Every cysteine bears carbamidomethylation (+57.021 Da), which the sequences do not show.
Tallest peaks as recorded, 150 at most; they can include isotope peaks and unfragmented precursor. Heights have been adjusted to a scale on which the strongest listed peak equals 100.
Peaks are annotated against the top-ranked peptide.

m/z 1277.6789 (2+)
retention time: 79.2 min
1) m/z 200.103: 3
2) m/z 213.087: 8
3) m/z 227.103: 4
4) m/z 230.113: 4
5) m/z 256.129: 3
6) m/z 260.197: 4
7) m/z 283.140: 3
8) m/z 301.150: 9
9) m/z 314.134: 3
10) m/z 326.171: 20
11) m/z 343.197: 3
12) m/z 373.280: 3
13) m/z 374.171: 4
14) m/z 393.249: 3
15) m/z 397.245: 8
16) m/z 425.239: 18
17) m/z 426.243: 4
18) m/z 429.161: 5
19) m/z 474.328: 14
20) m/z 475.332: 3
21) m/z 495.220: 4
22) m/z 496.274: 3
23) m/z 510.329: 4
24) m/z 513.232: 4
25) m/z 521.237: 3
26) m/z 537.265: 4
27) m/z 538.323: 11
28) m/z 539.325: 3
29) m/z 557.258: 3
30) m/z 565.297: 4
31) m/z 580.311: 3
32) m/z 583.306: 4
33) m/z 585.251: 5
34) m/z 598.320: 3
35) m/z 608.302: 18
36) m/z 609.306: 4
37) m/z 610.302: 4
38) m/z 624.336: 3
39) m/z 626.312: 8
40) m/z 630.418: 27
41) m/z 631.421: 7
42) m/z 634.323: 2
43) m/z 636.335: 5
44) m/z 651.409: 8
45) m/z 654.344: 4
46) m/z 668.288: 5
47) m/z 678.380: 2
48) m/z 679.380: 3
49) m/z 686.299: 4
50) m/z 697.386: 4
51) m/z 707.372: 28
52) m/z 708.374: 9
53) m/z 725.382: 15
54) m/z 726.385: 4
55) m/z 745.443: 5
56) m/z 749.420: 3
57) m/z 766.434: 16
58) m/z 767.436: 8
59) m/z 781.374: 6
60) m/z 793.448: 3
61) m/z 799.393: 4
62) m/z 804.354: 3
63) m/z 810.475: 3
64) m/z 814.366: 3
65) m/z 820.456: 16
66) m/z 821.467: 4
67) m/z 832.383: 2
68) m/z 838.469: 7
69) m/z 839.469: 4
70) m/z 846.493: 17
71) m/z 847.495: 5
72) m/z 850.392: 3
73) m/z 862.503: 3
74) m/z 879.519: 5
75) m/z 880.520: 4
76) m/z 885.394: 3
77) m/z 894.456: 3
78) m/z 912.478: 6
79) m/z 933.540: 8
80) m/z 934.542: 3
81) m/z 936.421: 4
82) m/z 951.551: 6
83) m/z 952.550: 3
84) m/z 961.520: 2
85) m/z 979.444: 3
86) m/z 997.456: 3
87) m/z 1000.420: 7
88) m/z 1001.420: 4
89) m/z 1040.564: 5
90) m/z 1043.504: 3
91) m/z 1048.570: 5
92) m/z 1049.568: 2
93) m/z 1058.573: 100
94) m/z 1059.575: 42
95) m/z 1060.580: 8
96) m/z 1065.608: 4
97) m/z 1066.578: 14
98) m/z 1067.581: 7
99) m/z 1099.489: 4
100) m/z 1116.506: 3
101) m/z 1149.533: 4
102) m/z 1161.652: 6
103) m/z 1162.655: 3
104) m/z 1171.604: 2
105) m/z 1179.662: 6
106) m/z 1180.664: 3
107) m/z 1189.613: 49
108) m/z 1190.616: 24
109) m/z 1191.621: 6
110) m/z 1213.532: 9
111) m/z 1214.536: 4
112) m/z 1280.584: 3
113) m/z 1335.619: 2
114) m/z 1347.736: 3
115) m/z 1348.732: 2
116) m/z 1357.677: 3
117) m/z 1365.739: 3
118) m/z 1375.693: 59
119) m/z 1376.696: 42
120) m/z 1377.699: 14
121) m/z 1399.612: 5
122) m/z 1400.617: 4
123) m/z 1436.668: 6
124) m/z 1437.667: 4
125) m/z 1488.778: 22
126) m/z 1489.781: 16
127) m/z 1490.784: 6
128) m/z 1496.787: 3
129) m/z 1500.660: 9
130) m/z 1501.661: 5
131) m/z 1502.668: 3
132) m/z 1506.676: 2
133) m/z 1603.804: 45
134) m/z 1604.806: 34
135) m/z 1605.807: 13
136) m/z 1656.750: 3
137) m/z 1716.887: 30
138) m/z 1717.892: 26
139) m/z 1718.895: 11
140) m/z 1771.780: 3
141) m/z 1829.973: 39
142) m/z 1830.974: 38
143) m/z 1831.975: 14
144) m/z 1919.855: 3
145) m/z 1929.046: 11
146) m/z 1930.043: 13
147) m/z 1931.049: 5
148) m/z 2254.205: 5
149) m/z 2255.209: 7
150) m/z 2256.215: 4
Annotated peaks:
y10	1058.573
y12	1375.693
y11	1189.613
y14	1603.804
y10 13C	1059.575
y12 13C	1376.696
y16	1829.973
y16 13C	1830.974
y14 13C	1604.806
y15	1716.887
b8-H2O	707.372
y6	630.418
y15 13C	1717.892
y11 13C	1190.616
y13	1488.778
internal-PDL	326.171
internal-PDLV	425.239
b7-H2O	608.302
y8	846.493
y13 13C	1489.781
b9-H2O	820.456
b8	725.382
y16 13C2	1831.975
b11	1066.578
y12 13C2	1377.699
y4	474.328
y14 13C2	1605.807
y17 13C	1930.043
internal-PDLVL	538.323
y17	1929.046
y15 13C2	1718.895
b8-H2O 13C	708.374
b4	301.150
b7	626.312
y10 13C2	1060.580
internal-PDLVLL	651.409
internal-PD	213.087
b10-H2O	933.540
b9	838.469
y20 13C	2255.209
y6 13C	631.421
b11 13C	1067.581
b12-H2O	1161.652
b10	951.551
y11 13C2	1191.621
y13 13C2	1490.784
b12	1179.662
y20	2254.205
y17 13C2	1931.049
b11-H2O	1048.570
y8 13C	847.495
internal-PDTDGV	585.251
internal-PDTD	429.161
y10-H2O	1040.564
y7	745.443
b8 13C	726.385
b9 13C	839.469
y20 13C2	2256.215
a8	697.386
y2	260.197
b6-H2O	495.220
internal-AGT	230.113
b6	513.232
b7-H2O 13C	609.306
internal-PDLV 13C	426.243
b14	1496.787
internal-GTP	256.129
b12-H2O 13C	1162.655
internal-PDLVL 13C	539.325
a7	598.320
b10-H2O 13C	934.542
b13	1365.739
y4 13C	475.332
a9	810.475
b4-H2O	283.140
b10 13C	952.550
y3	373.280
internal-TPD	314.134
b3	200.103
y12-H2O	1357.677
b12 13C	1180.664
b13-H2O	1347.736
y11-H2O	1171.604
y9	961.520
b13-H2O 13C	1348.732
b11-H2O 13C	1049.568
Rank 1: AAGTPDLVLLDIWMPDTDGVTLLK
Conf.: high, 99%
Modifications: none
Matched intensity: 81%
Bond coverage: 18 of 23
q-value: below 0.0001
Neutral mass: 2553.343 Da
Order not fixed by the main ion series: A1-G3, P5-D6, G19-V20, L23-K24

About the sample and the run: The sample was sourced from Cupriavidus necator H16. Experimental condition: strain: H16 (DSM 428); genome: GCA_000009285.2; material: whole cells; setting: chemostat steady state; medium: minimal medium, ammonium limitation (fructose carbon source); dilution rate: 0.20 per hour. Peptides were generated by digestion with trypsin. Instrument: Q Exactive HF; fragmentation: HCD.